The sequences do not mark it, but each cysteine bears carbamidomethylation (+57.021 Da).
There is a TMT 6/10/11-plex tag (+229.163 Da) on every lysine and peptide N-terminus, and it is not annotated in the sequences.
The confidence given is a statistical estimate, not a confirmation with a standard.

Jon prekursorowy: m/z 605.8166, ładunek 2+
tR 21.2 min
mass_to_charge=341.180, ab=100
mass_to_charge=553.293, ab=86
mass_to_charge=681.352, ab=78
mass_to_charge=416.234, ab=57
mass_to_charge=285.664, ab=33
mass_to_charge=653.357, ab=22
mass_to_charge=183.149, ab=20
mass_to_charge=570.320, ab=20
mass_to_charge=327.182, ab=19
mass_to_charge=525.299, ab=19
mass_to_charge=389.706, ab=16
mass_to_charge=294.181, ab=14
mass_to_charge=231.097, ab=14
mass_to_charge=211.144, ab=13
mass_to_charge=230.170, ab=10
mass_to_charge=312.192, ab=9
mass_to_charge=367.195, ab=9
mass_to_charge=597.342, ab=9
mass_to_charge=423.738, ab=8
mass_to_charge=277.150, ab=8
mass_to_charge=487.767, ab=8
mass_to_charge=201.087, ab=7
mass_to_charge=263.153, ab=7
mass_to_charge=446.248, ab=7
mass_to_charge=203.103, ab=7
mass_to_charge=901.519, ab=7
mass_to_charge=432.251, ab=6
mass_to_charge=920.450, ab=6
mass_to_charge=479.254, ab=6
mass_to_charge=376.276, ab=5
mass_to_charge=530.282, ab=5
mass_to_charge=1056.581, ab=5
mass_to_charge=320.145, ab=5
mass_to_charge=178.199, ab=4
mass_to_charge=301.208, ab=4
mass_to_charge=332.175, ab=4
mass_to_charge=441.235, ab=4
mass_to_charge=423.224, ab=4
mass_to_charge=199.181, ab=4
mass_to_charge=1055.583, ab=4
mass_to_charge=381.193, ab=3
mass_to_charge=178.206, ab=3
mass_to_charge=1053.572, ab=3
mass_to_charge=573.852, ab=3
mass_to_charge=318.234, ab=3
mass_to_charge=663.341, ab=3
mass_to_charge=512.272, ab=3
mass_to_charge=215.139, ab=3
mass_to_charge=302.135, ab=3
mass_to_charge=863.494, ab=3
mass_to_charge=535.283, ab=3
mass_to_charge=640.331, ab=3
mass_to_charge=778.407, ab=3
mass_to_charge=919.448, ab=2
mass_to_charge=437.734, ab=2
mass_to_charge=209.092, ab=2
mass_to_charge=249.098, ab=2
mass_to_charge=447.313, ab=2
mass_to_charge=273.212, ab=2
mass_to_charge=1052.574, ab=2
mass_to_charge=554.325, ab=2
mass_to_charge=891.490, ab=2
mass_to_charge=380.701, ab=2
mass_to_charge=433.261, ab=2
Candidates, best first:
1. ADHQPLTEA | almost certain
Modifications: only the fixed ones | Formula: C49[13C]4H84N13[15N]O18 | Monoisotopic mass: 1209.6193 Da | Precursor mass error: -0.5 ppm | Matched intensity: 74% | Backbone bonds with an ion: 6 of 8 | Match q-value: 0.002 | Organism: Mus musculus | Order not shown by the fragments: T7-A9
Peak labels: 183.149 int. PL-CO; 201.087 y2-H2O; 203.103 int. TE-CO; 211.144 int. PL; 215.139 int. LT; 230.170 intact tag; 231.097 int. TE; 273.212 a1; 294.181 int. PLT-H2O; 301.208 b1; 302.135 y3-H2O; 312.192 int. PLT; 320.145 y3; 332.175 b4-H2O++; 341.180 b4++; 380.701 b5-H2O++; 381.193 b5-NH3++; 389.706 b5++; 416.234 b2; 437.734 b6-NH3++; 441.235 int. PLTE; 446.248 b6++; 487.767 b7-H2O++; 512.272 y5-H2O; 525.299 a3; 530.282 y5; 535.283 b3-H2O; 553.293 b3; 640.331 y6-H2O; 653.357 a4; 663.341 b4-H2O; 681.352 b4; 778.407 b5; 863.494 a6; 891.490 b6

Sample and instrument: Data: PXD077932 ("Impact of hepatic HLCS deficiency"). The sample is from Mus musculus. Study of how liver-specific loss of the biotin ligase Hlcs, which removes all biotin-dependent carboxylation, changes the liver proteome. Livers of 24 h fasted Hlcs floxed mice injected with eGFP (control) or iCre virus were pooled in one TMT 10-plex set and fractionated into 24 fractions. Sample conditions: run type: fraction series; material: liver; genotype: Hlcs floxed; time: 24 h fasted; tmt mix: eGFP-injected control and iCre-injected Hlcs liver knockout; fraction: 2. Peptides were produced with trypsin as the protease. Setup: Orbitrap Fusion Lumos, HCD.